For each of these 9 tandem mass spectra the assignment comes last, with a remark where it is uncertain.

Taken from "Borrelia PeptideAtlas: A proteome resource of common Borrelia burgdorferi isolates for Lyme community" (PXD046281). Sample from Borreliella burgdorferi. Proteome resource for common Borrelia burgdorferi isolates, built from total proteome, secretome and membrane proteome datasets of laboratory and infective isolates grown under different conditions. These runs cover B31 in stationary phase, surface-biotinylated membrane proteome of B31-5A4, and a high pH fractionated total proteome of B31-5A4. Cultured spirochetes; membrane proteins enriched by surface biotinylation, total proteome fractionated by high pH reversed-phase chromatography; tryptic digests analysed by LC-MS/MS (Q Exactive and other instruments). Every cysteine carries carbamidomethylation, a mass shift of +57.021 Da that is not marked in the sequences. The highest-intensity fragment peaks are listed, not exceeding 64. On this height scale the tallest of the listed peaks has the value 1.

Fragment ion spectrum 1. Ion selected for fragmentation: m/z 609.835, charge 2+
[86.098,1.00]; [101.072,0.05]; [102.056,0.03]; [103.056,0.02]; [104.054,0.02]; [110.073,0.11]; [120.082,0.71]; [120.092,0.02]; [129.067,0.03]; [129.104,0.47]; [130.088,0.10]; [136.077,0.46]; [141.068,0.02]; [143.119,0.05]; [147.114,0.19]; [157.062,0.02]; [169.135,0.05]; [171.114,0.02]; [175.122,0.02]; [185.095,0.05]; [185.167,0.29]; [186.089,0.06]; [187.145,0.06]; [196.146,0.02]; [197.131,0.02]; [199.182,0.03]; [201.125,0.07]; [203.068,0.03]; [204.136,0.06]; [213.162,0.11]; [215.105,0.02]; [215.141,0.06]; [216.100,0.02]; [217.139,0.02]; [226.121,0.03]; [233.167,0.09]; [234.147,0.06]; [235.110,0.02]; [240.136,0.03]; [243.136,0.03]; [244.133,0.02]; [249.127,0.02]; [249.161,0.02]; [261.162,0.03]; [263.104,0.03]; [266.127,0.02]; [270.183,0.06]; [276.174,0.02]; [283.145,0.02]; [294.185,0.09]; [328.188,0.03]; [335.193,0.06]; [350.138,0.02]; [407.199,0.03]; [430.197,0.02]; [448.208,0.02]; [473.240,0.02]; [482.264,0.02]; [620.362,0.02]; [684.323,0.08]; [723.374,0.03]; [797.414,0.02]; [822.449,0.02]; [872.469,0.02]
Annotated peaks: -
Peptide: not identified

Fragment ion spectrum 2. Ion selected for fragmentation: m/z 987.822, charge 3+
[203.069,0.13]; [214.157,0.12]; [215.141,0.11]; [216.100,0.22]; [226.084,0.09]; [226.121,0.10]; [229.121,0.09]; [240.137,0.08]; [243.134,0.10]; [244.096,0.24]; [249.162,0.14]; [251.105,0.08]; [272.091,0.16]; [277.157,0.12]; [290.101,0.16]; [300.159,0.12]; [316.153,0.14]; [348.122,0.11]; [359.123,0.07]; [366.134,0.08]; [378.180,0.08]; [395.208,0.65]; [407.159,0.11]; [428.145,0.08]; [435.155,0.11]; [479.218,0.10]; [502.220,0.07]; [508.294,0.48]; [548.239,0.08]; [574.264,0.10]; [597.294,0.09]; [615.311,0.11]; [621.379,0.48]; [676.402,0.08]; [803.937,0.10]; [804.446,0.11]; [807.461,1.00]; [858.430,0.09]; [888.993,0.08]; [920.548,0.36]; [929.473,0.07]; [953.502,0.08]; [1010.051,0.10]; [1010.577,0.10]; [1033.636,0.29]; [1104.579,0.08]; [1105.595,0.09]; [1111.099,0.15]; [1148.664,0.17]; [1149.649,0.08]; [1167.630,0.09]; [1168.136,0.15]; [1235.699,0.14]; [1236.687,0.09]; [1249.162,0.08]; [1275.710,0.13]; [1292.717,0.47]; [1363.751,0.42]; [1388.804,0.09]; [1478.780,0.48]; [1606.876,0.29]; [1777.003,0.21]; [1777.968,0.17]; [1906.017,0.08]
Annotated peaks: -
Peptide: no peptide assigned

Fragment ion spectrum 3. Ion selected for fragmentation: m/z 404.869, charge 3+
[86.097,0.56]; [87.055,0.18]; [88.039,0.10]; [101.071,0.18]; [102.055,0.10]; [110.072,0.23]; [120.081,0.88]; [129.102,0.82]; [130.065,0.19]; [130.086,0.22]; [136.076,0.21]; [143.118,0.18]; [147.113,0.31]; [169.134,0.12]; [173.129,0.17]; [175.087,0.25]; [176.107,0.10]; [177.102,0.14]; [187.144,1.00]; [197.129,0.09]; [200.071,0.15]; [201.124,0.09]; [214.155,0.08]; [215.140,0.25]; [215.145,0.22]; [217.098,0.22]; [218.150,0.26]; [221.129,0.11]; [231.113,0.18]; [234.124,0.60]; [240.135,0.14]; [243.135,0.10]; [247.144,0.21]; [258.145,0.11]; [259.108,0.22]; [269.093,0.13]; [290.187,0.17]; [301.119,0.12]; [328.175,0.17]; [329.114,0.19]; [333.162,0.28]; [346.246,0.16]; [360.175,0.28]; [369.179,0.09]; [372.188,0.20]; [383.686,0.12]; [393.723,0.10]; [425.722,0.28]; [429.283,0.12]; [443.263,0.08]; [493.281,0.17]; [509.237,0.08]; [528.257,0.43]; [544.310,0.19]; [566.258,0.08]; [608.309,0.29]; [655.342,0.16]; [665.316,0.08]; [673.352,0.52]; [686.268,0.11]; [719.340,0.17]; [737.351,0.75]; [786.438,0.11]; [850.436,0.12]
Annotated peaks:
L/I immonium 86.10
a_1 87.06
D immonium 88.04
E immonium 102.06
F immonium 120.08
y_1-H2O 129.10
y_1-NH3 130.09
y_1 147.11
y_2-NH3 201.12
y_4-CH4SO^2+ 215.15
y_2 218.15
a_2 234.12
y_4^2+ 247.14
y_3 346.25
y_6-H2O^2+ 360.18
y_6^2+ 369.18
y_7-CH4SO^2+ 393.72
y_7^2+ 425.72
y_4-CH4SO 429.28
y_4 493.28
y_5-CH4SO 544.31
y_5 608.31
y_6-CH4SO 673.35
y_6-H2O 719.34
y_6 737.35
y_7-CH4SO 786.44
y_7 850.44
Peptide: NFTLEDM(+15.99)KAK
Confidence in the match: 0.99
Other candidates: -
Mods: oxidation on M7

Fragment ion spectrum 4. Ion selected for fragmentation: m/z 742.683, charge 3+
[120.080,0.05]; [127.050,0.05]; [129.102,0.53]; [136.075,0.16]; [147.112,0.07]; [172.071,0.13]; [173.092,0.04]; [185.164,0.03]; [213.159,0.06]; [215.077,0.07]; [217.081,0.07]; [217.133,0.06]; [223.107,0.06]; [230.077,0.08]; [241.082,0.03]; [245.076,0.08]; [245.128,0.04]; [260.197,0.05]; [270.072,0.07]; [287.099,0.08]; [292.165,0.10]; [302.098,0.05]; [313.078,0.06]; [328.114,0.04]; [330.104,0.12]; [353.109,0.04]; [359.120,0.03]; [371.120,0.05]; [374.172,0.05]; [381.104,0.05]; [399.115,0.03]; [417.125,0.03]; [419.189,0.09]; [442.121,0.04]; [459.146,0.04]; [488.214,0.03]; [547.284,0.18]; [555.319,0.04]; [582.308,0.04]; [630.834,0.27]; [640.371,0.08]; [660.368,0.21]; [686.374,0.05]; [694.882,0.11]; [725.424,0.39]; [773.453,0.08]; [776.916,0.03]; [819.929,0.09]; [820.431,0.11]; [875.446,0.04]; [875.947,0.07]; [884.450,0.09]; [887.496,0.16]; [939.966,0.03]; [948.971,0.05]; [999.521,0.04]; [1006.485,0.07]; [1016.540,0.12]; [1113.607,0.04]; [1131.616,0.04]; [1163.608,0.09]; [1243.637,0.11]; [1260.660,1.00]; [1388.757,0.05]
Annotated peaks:
F immonium 120.08
Y immonium 136.08
int(ES) 217.08
int(PF-CO) 217.13
y_2-H2O 245.08
int(PF) 245.13
int(YK) 292.17
a_3 302.10
int(PFE) 374.17
y_3 419.19
int(PFEN) 488.21
y_4 547.28
y_9^2+ 582.31
y_10^2+ 630.83
y_5 660.37
y_11-NH3^2+ 686.37
y_11^2+ 694.88
y_6 773.45
y_13^2+ 819.93
y_13^2+ iso1 820.43
y_14-H2O^2+ 875.45
y_14-H2O^2+ iso1 875.95
y_14^2+ 884.45
y_7 887.50
y_15-H2O^2+ 939.97
y_15^2+ 948.97
y_8-NH3 999.52
y_16^2+ 1006.49
y_8 1016.54
y_9 1163.61
y_10-NH3 1243.64
y_10 1260.66
y_11 1388.76
Peptide: (+42.01)-GN(+0.98)DEESYKPFENLLKRDE
Confidence in the match: 0.70
Other candidates: (+42.01)-GNDEESYKPFENLLKRDE selected as M+1 0.15
Either deamidation, or the instrument picked a heavier isotope.

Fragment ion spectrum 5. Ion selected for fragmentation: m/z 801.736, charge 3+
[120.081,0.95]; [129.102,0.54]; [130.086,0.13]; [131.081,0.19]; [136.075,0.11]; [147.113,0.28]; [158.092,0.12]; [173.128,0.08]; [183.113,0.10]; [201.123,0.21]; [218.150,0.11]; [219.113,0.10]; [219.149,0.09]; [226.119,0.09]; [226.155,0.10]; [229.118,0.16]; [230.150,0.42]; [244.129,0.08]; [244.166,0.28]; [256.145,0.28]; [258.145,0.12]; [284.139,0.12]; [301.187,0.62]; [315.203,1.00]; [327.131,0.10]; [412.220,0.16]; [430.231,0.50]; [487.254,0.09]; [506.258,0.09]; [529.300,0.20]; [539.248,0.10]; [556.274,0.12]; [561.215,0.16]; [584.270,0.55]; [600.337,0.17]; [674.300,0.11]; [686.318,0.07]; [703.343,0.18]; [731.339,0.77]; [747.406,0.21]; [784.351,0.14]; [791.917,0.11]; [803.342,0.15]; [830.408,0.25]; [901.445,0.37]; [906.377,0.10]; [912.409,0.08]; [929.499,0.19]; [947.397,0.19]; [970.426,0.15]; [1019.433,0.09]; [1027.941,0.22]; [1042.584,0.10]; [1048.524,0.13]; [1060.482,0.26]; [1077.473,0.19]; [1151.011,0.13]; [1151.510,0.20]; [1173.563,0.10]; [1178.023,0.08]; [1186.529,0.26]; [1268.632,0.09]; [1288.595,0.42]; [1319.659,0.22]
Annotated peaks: -
Peptide: unknown

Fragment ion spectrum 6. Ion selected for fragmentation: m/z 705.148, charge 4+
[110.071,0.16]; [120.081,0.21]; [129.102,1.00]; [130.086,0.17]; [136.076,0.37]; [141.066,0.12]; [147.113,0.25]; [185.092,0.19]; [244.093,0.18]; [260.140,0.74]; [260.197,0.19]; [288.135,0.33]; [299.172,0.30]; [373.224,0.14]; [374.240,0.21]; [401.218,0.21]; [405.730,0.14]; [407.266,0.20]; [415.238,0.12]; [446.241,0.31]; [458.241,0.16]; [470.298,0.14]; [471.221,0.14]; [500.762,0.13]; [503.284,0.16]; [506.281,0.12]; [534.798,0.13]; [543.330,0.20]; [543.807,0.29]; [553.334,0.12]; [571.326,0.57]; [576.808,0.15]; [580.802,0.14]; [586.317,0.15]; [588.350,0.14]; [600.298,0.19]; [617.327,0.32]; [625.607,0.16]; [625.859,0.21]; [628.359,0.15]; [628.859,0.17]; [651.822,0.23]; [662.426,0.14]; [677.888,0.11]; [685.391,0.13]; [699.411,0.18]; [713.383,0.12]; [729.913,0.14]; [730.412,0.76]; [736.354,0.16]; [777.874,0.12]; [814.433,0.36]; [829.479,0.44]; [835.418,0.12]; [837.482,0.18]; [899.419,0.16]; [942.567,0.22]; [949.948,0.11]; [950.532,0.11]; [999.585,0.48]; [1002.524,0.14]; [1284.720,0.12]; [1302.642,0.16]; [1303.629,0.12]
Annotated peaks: -
Peptide: unassigned

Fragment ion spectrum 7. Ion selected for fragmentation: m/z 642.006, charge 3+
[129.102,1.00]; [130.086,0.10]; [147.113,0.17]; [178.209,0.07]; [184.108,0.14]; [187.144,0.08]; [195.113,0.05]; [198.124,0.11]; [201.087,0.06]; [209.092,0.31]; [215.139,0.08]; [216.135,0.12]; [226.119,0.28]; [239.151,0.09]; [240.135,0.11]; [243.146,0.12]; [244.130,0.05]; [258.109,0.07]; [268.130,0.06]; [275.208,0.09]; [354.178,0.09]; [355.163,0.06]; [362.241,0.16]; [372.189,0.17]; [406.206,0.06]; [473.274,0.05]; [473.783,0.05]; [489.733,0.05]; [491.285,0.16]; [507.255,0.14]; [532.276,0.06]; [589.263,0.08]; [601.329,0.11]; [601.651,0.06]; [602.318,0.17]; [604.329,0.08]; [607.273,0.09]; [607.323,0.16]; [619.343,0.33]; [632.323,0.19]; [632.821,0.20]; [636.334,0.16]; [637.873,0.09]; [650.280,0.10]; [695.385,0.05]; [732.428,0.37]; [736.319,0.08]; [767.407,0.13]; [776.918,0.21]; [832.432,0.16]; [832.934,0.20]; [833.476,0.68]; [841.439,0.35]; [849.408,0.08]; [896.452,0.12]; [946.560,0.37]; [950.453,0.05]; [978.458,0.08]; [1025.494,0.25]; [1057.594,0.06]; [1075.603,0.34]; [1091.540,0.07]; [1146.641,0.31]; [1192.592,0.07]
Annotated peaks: -
Peptide: unidentified

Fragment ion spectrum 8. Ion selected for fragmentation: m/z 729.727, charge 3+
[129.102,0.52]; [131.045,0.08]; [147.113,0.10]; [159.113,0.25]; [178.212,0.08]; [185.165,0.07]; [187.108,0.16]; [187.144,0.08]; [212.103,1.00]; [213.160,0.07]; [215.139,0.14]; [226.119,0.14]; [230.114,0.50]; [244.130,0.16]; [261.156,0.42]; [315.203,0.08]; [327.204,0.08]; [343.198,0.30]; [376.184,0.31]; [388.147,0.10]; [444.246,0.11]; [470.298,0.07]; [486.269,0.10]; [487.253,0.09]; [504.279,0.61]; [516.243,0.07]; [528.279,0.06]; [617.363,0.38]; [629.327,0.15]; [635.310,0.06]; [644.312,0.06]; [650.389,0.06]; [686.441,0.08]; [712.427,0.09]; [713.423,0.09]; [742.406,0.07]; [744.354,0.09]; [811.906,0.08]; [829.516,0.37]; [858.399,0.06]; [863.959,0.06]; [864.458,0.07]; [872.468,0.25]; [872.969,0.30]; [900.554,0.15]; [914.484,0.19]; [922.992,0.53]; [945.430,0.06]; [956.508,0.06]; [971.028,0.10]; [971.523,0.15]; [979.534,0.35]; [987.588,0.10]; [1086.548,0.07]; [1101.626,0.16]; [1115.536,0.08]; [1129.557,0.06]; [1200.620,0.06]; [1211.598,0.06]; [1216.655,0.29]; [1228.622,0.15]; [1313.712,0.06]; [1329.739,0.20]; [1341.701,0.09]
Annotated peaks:
y_1-H2O 129.10
y_1 147.11
int(VL-CO) 185.17
int(LT-CO) 187.14
int(VL) 213.16
int(LT) 215.14
y_2-NH3 244.13
y_2 261.16
y_3 376.18
int(TGND) 388.15
int(LIKD) 470.30
y_4-H2O 486.27
y_4-NH3 487.25
y_4 504.28
y_5 617.36
y_6-NH3 713.42
y_7 829.52
y_16-NH3^2+ 863.96
y_16-NH3^2+ iso1 864.46
y_16^2+ 872.47
y_16^2+ iso1 872.97
y_8 900.55
y_17-NH3^2+ 914.48
y_17^2+ 922.99
y_18-NH3^2+ 971.03
y_18-NH3^2+ iso1 971.52
y_18^2+ 979.53
y_9 987.59
y_10 1101.63
y_11 1216.66
y_12 1329.74
Peptide: (+42.01)-SVLTGNDKIDNSAVLIKDNK selected as M+1
Confidence in the match: 0.99
Other candidates: -
Mods: acetylation on the N-terminus

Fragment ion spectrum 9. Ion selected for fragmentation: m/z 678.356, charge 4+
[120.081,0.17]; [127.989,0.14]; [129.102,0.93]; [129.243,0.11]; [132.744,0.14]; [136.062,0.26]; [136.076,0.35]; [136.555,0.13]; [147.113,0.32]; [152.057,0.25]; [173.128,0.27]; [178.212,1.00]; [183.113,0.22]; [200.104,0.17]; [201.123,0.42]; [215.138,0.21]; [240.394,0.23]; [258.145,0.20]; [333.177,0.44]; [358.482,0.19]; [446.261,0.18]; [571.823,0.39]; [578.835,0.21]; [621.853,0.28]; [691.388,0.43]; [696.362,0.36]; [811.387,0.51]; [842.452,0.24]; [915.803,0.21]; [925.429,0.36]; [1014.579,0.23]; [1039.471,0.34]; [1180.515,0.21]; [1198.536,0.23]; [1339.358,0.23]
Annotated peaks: -
Peptide: no reliable match